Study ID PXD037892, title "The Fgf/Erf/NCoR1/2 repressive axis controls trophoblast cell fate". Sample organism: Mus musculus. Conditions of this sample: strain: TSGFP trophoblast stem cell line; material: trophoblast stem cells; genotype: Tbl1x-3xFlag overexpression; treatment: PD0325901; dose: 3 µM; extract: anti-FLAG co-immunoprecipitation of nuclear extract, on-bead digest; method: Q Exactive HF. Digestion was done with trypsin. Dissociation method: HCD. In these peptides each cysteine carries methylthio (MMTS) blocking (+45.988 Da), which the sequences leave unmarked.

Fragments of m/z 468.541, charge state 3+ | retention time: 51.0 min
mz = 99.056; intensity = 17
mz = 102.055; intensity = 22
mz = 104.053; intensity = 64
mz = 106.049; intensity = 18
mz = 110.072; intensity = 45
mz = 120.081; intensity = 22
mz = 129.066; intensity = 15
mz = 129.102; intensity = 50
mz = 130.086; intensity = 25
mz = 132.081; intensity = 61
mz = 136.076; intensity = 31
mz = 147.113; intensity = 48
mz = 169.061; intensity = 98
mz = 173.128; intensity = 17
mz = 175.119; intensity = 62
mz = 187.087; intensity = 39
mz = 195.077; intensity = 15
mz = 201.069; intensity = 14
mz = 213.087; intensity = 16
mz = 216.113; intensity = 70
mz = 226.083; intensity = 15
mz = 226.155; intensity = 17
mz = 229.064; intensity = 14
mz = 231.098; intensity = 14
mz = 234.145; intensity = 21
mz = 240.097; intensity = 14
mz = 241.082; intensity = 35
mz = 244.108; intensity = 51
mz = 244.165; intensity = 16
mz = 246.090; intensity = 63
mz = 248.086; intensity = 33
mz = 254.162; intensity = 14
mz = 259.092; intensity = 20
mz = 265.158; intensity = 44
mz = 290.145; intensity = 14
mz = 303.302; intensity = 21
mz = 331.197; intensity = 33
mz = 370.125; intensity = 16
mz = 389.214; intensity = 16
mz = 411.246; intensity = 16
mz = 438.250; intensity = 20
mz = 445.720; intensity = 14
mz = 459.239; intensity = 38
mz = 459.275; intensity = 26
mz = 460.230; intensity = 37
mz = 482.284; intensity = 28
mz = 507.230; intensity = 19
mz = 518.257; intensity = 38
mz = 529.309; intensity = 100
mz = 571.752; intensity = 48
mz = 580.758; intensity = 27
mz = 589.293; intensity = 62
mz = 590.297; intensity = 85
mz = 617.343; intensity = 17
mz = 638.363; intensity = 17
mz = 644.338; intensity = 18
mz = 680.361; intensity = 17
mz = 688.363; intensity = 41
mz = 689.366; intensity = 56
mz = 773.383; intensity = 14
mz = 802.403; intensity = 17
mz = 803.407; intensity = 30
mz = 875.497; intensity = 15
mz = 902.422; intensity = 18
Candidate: GWEEEEDPERK (confident, 99%)
Elemental formula: C59H86N16O24 | Calculated monoisotopic mass: 1402.6001 Da | Share of listed intensity explained: 27% | Bond coverage: 6 of 10 | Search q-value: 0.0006 | Protein's organism: Mus musculus | Precursor neutral mass: 1402.601 Da
Fragment matches: 147.113 y1; 529.309 y4; 265.158 y4++; 644.338 y5; 773.383 y6; 902.422 y7; 580.758 y9++; 244.108 b2; 129.102 y1-H2O; 130.086 y1-NH3; 507.230 y8-H2O++; 571.752 y9-H2O++; 216.113 a2; 102.055 imm E